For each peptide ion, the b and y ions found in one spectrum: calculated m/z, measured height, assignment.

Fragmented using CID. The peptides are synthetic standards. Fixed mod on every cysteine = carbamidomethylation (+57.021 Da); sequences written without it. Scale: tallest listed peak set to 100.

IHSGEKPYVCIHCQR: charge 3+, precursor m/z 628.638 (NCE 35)
251.150 14 b2
300.637 2 y4²⁺
338.182 2 b3
437.195 2 y6²⁺
463.208 5 y3
486.729 2 y7²⁺
524.246 2 b5
586.282 4 b10²⁺
600.267 10 y4
616.787 19 y9²⁺
680.834 6 y10²⁺
711.353 3 b12²⁺
713.351 4 y5
745.356 1 y11²⁺
773.866 20 y12²⁺
817.382 100 y13²⁺
873.382 5 y6
972.450 1 y7
1011.526 1 b9
1232.566 4 y9

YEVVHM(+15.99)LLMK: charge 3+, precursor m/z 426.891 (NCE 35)
147.113 3 y1
293.113 21 b2
314.658 5 b5²⁺
326.182 4 y5²⁺
388.176 1 b6²⁺
391.237 2 y3
392.182 3 b3
394.712 19 y6²⁺
444.246 13 y7²⁺
493.780 100 y8²⁺
501.260 16 b8²⁺
558.301 38 y9²⁺
566.780 2 b9²⁺
628.309 2 b5
651.357 3 y5
788.416 1 y6

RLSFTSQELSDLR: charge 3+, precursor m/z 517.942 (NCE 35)
175.119 5 y1
245.635 3 y4²⁺
270.192 2 b2
288.203 8 y2
302.177 10 y5²⁺
303.174 7 b5²⁺
346.690 10 b6²⁺
366.698 9 y6²⁺
403.230 29 y3
410.719 21 b7²⁺
430.727 21 y7²⁺
474.243 11 y8²⁺
475.241 77 b8²⁺
490.262 100 y4
504.293 10 b4
531.783 76 b9²⁺
575.299 38 b10²⁺
598.301 2 y10²⁺
603.346 58 y5
605.341 19 b5
632.812 7 b11²⁺
641.817 3 y11²⁺
689.354 14 b12²⁺
692.373 24 b6
698.359 2 y12²⁺
732.389 35 y6
820.431 10 b7
860.447 4 y7
949.474 16 b8

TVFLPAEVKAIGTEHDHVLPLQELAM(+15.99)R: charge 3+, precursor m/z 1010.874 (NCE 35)
348.192 6 b3
461.276 2 b4
528.808 1 b10²⁺
629.366 1 b6
661.866 2 y11²⁺
728.906 1 b14²⁺
758.408 2 b7
763.377 2 y6
787.909 3 y13²⁺
797.435 2 b15²⁺
852.430 2 y14²⁺
854.949 3 b16²⁺
857.477 23 b8
876.461 2 y7
902.954 4 y15²⁺
923.478 10 b17²⁺
931.465 8 y16²⁺
973.514 27 y8
985.572 3 b9
988.007 2 y17²⁺
1023.525 7 y18²⁺
1029.555 7 b19²⁺
1056.609 2 b10
1086.598 12 y9
1087.573 16 y19²⁺
1134.623 2 b21²⁺
1137.107 4 y20²⁺
1169.693 5 b11
1185.666 7 y10
1198.652 3 b22²⁺
1201.628 7 y21²⁺
1226.714 2 b12
1237.147 3 y22²⁺
1263.174 2 b23²⁺
1285.673 100 y23²⁺
1319.716 2 b24²⁺
1322.725 5 y11
1327.762 1 b13
1342.215 6 y24²⁺
1355.234 1 b25²⁺
1415.750 12 y25²⁺
1428.752 1 b26²⁺
1437.752 1 y12
1456.805 2 b14
1708.891 2 b16

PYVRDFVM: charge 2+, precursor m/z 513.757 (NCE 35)
150.058 9 y1
249.127 9 y2
261.123 17 b2
316.164 9 b5²⁺
360.192 4 b3
389.698 46 b6²⁺
396.195 3 y3
439.232 100 b7²⁺
631.320 18 b5
667.323 13 y5
766.392 47 y6
778.388 55 b6
877.457 89 b7
929.455 13 y7

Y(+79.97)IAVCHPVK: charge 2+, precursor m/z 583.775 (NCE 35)
246.181 1 y2
320.665 1 y5²⁺
343.234 19 y3
357.121 35 b2
370.200 1 y6²⁺
405.718 27 y7²⁺
428.158 40 b3
462.260 11 y8²⁺
480.293 10 y4
527.227 16 b4
640.324 69 y5
687.257 4 b5
739.392 51 y6
810.429 100 y7
824.316 19 b6
923.513 1 y8
1020.437 14 b8

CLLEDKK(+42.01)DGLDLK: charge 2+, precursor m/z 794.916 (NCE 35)
260.197 46 y2
274.122 13 b2
375.224 14 y3
387.206 31 b3
465.242 3 b7²⁺
479.782 7 y8²⁺
488.308 5 y4
516.249 16 b4
522.755 1 b8²⁺
537.295 12 y9²⁺
545.329 54 y5
551.266 6 b9²⁺
601.817 8 y10²⁺
607.808 1 b10²⁺
631.276 12 b5
658.359 28 y11²⁺
660.356 23 y6
665.321 23 b11²⁺
714.901 6 y12²⁺
721.863 22 b12²⁺
759.371 14 b6
830.462 21 y7
929.476 14 b7
958.557 37 y8
1044.503 73 b8
1073.584 32 y9
1101.525 3 b9
1202.626 44 y10
1214.609 13 b10
1315.710 27 y11
1329.635 100 b11
1442.720 15 b12

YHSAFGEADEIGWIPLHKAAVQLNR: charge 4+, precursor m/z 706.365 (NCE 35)
301.130 4 b2
402.246 1 y3
416.251 3 y11³⁺
450.275 1 y8²⁺
453.945 2 y12³⁺
489.701 2 b9²⁺
515.972 3 y13³⁺
518.804 5 y9²⁺
530.305 3 y4
534.979 5 y14³⁺
554.223 8 b10²⁺
572.674 9 y15³⁺
575.346 2 y10²⁺
606.267 2 b5
610.765 6 b11²⁺
615.688 3 y16³⁺
623.873 50 y11²⁺
629.373 4 y5
639.275 4 b12²⁺
641.972 4 b17³⁺
654.030 3 y17³⁺
663.289 3 b6
677.709 6 y18³⁺
680.415 11 y12²⁺
684.671 5 b18³⁺
700.410 2 y6
732.315 7 b13²⁺
739.731 2 y20³⁺
765.052 2 b21³⁺
771.447 5 y7
773.454 28 y13²⁺
788.857 10 b14²⁺
792.331 4 b7
801.965 100 y14²⁺
807.738 1 b22³⁺
812.432 4 y22³⁺
837.383 3 b15²⁺
841.443 17 y23³⁺
845.432 3 b23³⁺
858.507 17 y15²⁺
863.368 4 b8
883.447 1 b24³⁺
887.130 1 y24³⁺
899.542 2 y8
923.028 5 y16²⁺
962.455 2 b17²⁺
978.395 3 b9
980.542 4 y17²⁺
1016.060 1 y18²⁺
1107.438 10 b10
1109.092 3 y20²⁺
1220.522 1 b11
1277.543 2 b12

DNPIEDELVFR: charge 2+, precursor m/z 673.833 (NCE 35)
230.077 3 b2
322.187 16 y2
327.130 1 b3
421.256 11 y3
440.214 5 b4
510.772 1 y8²⁺
534.340 4 y4
559.298 100 y9²⁺
569.257 5 b5
616.320 3 y10²⁺
663.382 3 y5
778.409 13 y6
813.326 3 b7
907.452 18 y7
926.410 7 b8
1020.536 6 y8
1025.479 15 b9
1117.589 17 y9
1172.547 4 b10

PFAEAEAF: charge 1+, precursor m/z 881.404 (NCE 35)
316.166 9 b3
445.208 25 b4
516.245 25 b5
566.246 2 y5
637.283 3 y6
645.288 56 b6
716.325 100 b7